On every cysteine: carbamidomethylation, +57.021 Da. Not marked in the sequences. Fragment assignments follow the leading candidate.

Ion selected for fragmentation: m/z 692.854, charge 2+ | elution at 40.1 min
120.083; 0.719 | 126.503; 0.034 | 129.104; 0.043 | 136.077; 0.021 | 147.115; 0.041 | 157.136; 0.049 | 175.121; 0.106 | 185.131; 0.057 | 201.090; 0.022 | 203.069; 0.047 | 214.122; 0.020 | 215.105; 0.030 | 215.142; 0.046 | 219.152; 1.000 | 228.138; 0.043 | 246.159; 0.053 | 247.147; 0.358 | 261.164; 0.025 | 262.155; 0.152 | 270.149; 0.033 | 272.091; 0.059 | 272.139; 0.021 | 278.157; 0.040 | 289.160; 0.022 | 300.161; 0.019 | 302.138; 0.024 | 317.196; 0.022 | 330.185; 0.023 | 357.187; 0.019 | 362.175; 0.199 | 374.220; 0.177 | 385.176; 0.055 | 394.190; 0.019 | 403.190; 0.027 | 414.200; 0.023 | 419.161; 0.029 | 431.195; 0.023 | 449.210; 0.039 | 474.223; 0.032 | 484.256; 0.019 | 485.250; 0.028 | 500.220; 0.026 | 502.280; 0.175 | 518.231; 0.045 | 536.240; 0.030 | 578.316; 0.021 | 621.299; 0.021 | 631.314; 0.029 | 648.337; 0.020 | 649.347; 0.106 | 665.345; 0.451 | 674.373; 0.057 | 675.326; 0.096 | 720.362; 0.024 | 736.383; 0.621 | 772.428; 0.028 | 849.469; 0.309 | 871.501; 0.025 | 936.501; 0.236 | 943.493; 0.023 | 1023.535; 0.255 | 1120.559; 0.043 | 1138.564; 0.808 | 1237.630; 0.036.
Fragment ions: y_1 +R at 175.121, y_2 +A at 246.159, y_3 +A at 317.196, y_4 +G at 374.220, y_5 +Q at 502.280, y_6 +Y at 665.345, y_7 +A at 736.383, y_8 +L at 849.469, y_9 +S at 936.501, y_10 +S at 1023.535, y_11 +D at 1138.564, y_12 +V at 1237.630, b_2 +FV at 247.147, b_3 +D at 362.175, b_4 +S at 449.210, b_5 +S at 536.240, b_7 +LA at 720.362, y_5-NH3 at 485.250, y_11-H2O at 1120.559, b_4-H2O at 431.195, b_5-H2O at 518.231, b_6-H2O at 631.314, a_2 at 219.152, internal-LA-CO at 157.136, internal-LA at 185.131, internal-DS at 203.069, internal-VD at 215.105, internal-VDS at 302.138, internal-DSSL at 403.190, Imm-F at 120.083, Imm-Y at 136.077
Top candidate: FVDSSLAYQGAAR
Probability correct: 99%
Theoretical neutral mass: 1383.6783 Da
Share of listed intensity explained: 83%
Bonds covered: 12 of 12
Species: Carnobacterium divergens
Residues whose order the peaks leave open: none

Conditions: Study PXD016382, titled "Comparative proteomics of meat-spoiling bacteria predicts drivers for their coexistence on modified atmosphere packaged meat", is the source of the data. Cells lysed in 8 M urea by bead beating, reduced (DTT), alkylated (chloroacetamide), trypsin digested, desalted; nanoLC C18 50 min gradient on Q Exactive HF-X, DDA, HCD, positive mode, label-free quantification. Sample details: material: bacterial cells; medium: meat simulation medium; time: exponential growth phase. The protease here was trypsin. Recorded with HCD fragmentation (instrument: Q Exactive HF-X).